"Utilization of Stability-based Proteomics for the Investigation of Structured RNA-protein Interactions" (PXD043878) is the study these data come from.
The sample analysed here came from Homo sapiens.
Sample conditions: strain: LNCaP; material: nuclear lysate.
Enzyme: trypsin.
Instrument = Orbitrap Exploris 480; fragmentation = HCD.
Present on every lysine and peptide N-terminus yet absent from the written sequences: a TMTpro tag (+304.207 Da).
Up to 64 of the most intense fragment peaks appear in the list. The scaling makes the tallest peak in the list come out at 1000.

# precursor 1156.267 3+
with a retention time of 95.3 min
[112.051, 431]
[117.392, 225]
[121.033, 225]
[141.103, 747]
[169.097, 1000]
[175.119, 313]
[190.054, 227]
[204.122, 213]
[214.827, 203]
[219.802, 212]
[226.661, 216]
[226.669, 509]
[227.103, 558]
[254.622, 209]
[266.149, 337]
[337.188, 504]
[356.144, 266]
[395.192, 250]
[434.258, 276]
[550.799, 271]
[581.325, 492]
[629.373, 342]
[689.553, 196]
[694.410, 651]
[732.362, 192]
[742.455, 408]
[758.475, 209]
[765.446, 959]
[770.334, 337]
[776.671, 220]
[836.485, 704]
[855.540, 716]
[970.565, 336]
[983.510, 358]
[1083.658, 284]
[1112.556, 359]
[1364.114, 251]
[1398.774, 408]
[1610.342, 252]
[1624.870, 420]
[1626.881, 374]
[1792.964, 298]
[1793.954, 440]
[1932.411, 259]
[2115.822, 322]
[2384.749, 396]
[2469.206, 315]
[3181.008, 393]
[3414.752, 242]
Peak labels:
ion	m/z
y1	175.12
y6	629.37
y7	742.46
y8	855.54
y9	970.57
y10	1083.66
y12	1398.77
y14	1624.87
y16	1792.96
b1	434.26
b2	581.33
b3	694.41
b4	765.45
b5	836.49
b6	983.51
b7	1112.56
PAP internal	266.15
PAPA internal	337.19
EPE internal	356.14
PEPA internal	395.19
PEEWLD internal	770.33
y16 isotope	1793.95
Ranked matches:
1) EFLAAM(ox)EPEPAPAPAPEEWLDILGNGLLR 99%
Calculated monoisotopic mass: 3465.7815 Da | Explained intensity: 52% | Backbone bonds with an ion: 16 of 28 | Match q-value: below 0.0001 | Protein's organism: Homo sapiens | Observed mass: 3465.779 Da | Residues the ladder does not order: P8-A13, P14-A15, P16-E17, E18-W19, G24-L28